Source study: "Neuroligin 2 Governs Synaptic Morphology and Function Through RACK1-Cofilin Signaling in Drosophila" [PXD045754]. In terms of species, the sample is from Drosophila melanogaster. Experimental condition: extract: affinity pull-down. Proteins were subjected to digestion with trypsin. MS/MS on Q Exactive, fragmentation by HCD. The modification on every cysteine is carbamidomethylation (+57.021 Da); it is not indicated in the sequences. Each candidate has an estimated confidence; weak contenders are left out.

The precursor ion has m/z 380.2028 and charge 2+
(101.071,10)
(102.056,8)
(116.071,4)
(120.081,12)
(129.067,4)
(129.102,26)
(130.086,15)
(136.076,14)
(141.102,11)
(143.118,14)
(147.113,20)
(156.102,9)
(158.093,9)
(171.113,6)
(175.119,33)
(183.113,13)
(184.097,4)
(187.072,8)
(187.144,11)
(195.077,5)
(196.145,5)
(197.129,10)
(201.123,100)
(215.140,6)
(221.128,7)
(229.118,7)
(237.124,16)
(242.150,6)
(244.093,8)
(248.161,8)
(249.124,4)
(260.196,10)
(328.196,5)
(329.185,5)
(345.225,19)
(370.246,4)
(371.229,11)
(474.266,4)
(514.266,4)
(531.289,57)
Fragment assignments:
175.119: y1
345.225: y3
474.266: y4
531.289: y5
229.118: b2
158.093: y1-NH3
328.196: y3-NH3
514.266: y5-NH3
201.123: a2
143.118: int IG-CO
171.113: int IG
187.072: int GE
244.093: int GEG
102.056: E immonium
Sequences that fit:
1. DIGEGIR	fair
2. DLGEGIR	speculative
Leucine and isoleucine cannot be told apart here.
Precursor neutral mass: 758.391 Da